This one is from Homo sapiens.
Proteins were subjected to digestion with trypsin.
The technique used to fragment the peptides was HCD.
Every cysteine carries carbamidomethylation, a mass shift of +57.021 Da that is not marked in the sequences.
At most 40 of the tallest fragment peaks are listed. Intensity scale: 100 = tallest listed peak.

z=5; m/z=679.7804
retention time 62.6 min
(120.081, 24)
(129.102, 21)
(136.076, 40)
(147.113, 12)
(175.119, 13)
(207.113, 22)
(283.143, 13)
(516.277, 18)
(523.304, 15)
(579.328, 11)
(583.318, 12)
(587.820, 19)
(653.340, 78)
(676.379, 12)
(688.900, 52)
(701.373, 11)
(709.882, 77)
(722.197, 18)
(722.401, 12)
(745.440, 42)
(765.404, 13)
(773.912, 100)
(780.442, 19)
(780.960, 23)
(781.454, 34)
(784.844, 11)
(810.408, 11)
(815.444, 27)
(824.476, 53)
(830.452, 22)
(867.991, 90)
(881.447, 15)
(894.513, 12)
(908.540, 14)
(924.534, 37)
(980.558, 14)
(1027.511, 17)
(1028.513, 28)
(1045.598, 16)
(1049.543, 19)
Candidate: KPNRKTNTSFMLQLSSALAFLHKNQIIHR picked at isotope +1 - highly likely, 90%
Modified residues: none
Monoisotopic mass: 3392.8616 Da
Cleavages seen: 13 of 28
Source protein: Serine/threonine-protein kinase PDIK1L (PDIK1L, Q8N165)
Taxon: Homo sapiens
Residues whose order the peaks leave open: K1-F10, A19-L21, N24-H28
Explained peaks:
(120.081, 24) (imm(F))
(129.102, 21) (unassigned)
(136.076, 40) (unassigned)
(147.113, 12) (unassigned)
(175.119, 13) (y1)
(207.113, 22) (unassigned)
(283.143, 13) (unassigned)
(516.277, 18) (b13 3+)
(523.304, 15) (y8 2+)
(579.328, 11) (unassigned)
(583.318, 12) (unassigned)
(587.820, 19) (b10 2+)
(653.340, 78) (b11 2+)
(676.379, 12) (unassigned)
(688.900, 52) (y11 2+)
(701.373, 11) (b12-NH3 2+)
(709.882, 77) (b12 2+)
(722.197, 18) (unassigned)
(722.401, 12) (unassigned)
(745.440, 42) (y12 2+)
(765.404, 13) (b13-NH3 2+)
(773.912, 100) (b13 2+)
(780.442, 19) (y6)
(780.960, 23) (y13 2+)
(781.454, 34) (unassigned)
(784.844, 11) (unassigned)
(810.408, 11) (unassigned)
(815.444, 27) (unassigned)
(824.476, 53) (y14 2+)
(830.452, 22) (b14 2+)
(867.991, 90) (y15 2+)
(881.447, 15) (unassigned)
(894.513, 12) (unassigned)
(908.540, 14) (y7)
(924.534, 37) (y16 2+)
(980.558, 14) (unassigned)
(1027.511, 17) (unassigned)
(1028.513, 28) (unassigned)
(1045.598, 16) (y8)
(1049.543, 19) (unassigned)